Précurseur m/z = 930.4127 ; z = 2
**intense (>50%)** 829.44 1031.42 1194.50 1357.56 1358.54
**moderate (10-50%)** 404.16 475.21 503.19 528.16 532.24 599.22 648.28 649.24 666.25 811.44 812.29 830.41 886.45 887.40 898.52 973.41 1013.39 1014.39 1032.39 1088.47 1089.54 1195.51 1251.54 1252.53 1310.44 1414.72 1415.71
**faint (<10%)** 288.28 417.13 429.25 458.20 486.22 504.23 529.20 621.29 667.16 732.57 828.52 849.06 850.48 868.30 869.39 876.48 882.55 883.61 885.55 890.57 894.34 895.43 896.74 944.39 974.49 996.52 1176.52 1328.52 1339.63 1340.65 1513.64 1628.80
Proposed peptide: [Carbamidomethyl]-SSDGVYYDSPSIDELR
Conf.: 0.55
Other contenders: SSD[Carbamidomethyl]GVYYDSPSIDELR, 0.15
Peaks accounted for for the first candidate: 288.28 [y2], 417.13 [y3], 532.24 [y4], 732.57 [y6], 829.44 [y7], 1194.50 [y10], 1357.56 [y11], 1513.64 [y13], 1628.80 [y14], 404.16 [b4], 503.19 [b5], 666.25 [b6], 944.39 [b8], 1328.52 [b12], 898.52 [y8-H2O], 1176.52 [y10-H2O], 1339.63 [y11-H2O], 1340.65 [y11-NH3], 648.28 [b6-H2O], 649.24 [b6-NH3], 1013.39 [b9-H2O], 1310.44 [b12-H2O], 475.21 [a5], 811.44 [y7-H2O or b7-H2O], 812.29 [b7-NH3 or y7-NH3], 1031.42 [y9 or b9], 504.23 [b5 M+1], 667.16 [b6 M+1], 830.41 [y7 M+1], 1014.39 [b9-H2O M+1], 1195.51 [y10 M+1], 1358.54 [y11 M+1]

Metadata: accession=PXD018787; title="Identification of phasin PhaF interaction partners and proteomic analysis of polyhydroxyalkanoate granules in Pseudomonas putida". The sample is from Pseudomonas putida KT2440. Conditions of this sample: strain: KT2440; material: PHA granules; medium: M63 nitrogen-limited minimal medium with 15 mM sodium octanoate; time: 24 hours; extract: sucrose gradient granule isolation. The peptides result from digestion with trypsin. Spectra from LTQ Orbitrap Velos, fragmentation method CID. Fragment masses are of low resolution, good to about 0.5 m/z.